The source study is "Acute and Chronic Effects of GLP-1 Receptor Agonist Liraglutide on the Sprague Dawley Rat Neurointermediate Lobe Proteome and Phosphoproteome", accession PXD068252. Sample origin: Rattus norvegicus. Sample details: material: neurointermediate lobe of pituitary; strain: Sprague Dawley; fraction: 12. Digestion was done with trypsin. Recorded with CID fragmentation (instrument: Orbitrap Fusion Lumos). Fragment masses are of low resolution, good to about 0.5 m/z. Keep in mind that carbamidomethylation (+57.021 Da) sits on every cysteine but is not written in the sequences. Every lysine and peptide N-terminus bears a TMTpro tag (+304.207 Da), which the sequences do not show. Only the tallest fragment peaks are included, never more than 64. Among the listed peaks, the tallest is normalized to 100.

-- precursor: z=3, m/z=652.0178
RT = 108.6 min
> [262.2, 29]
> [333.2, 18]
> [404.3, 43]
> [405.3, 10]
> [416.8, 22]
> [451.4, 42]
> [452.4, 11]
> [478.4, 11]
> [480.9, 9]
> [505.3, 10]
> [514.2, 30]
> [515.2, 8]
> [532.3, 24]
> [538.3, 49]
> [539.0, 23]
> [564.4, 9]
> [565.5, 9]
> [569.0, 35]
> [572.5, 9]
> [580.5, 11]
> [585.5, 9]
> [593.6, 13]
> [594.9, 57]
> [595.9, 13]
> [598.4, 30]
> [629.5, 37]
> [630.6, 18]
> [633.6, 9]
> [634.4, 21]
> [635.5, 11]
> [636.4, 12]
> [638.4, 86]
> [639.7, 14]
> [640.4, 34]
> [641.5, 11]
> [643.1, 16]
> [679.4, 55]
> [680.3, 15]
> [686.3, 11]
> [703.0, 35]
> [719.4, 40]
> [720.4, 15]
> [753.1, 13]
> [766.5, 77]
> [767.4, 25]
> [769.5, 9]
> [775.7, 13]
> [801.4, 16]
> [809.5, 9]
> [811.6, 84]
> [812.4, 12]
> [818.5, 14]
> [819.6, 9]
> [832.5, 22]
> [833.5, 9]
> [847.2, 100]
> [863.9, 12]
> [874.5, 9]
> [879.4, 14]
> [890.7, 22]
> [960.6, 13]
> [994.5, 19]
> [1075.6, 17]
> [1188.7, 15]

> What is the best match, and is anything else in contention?
VWELQDLSFQAASR
Posterior probability: 0.99

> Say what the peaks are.
y2 262.2; y3 333.2; y5 532.3; y6 679.4; y7 766.5; y8 879.4; y9 994.5; b3 719.4; b4 832.5; b5 960.6; b6 1075.6; b7 1188.7; b7(2+) 594.9; b8(2+) 638.4; b11(2+) 811.6; b12(2+) 847.2; b13(2+) 890.7; b8-H2O(2+) 629.5; b9-H2O(2+) 703.0; y4 or b1 404.3; y6+i 680.3; b3+i 720.4; y7+i 767.4; b4+i 833.5